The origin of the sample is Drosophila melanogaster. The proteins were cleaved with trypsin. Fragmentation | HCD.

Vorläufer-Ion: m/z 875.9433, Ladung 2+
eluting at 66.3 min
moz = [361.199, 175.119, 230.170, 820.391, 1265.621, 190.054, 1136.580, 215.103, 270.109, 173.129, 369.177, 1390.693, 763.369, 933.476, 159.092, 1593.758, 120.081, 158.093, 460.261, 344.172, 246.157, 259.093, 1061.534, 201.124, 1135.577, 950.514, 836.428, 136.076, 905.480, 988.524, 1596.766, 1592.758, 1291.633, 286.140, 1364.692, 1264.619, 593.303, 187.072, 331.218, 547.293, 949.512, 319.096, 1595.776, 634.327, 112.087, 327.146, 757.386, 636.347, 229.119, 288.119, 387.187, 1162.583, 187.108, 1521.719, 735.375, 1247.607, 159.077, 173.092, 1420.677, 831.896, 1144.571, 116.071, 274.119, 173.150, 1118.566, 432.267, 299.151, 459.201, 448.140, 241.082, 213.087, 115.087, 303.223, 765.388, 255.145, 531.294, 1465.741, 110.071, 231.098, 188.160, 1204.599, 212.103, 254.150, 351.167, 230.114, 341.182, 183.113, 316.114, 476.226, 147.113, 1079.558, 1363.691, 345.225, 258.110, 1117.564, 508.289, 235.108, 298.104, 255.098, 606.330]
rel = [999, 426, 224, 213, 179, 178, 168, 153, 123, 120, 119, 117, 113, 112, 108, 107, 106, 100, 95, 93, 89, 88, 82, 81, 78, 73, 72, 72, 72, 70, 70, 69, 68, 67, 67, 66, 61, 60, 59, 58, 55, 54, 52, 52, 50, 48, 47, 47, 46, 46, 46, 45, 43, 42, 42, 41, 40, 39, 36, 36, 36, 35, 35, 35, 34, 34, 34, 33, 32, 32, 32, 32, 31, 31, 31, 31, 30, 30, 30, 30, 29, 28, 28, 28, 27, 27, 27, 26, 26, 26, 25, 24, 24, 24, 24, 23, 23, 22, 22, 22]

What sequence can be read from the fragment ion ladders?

The 2+ precursor at m/z 875.9433 corresponds to a neutral mass of 1749.872 Da.

Here is the y series, read from the C-terminus and starting from water plus a proton (19.018):
y1 175.119: +156.101 = R
y2 361.199: +186.080 = W
y3 476.226: +115.027 = D
y(n) 988.524: +512.298 = residues not identified by this step
y(n) 1117.564: +129.040 = E
y(n) 1204.599: +87.035 = S
y(n) 1291.633: +87.034 = S
y(n) 1420.677: +129.044 = E
MH+ exceeds the last y ion by 330.20, corresponding to T with the terminal +229.16

Stepping through the b ions from the N-terminus, beginning from a proton (1.007):
b1 331.218: +330.211 = T with the terminal +229.16
b2 460.261: +129.043 = E
b3 547.293: +87.032 = S
b4 634.327: +87.034 = S
b5 763.369: +129.042 = E
b6 820.391: +57.022 = G
b7 933.476: +113.085 = L/I
b8 1061.534: +128.058 = Q
b9 1162.583: +101.049 = T
b11 1390.693: +228.110 = possibly D + L/I, or E + V, or M + P
Interval from the last b ion to the full peptide (MH+ less H2O): 342.18 = possibly R + W

Across the two ladders, b 1162.583 to the complement of y 476.226: 113.08 = L/I

The matching peptide is [TMT6plex]-TESSEGLQTIDWR; 1749.874 Da is its calculated mass. These steps cannot tell L from I.

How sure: secure, 99%
Interpreted peaks: 112.087 -> immonium R-17, 158.093 -> y1-17, 159.077 -> internal EG-28, 159.092 -> immonium W, 175.119 -> y1, 187.072 -> internal EG, 201.124 -> internal ID-28, 212.103 -> internal QT-18, 229.119 -> internal ID, 230.114 -> internal QT, 230.170 -> intact tag, 303.223 -> a1, 331.218 -> b1, 344.172 -> y2-17, 361.199 -> y2, 387.187 -> internal SEGL, 432.267 -> a2, 459.201 -> y3-17, 460.261 -> b2, 476.226 -> y3, 547.293 -> b3, 606.330 -> a4, 634.327 -> b4, 735.375 -> a5, 763.369 -> b5, 820.391 -> b6, 905.480 -> a7, 933.476 -> b7, 988.524 -> y8, 1061.534 -> b8, 1117.564 -> y9, 1144.571 -> b9-18, 1162.583 -> b9, 1204.599 -> y10, 1291.633 -> y11, 1390.693 -> b11, 1420.677 -> y12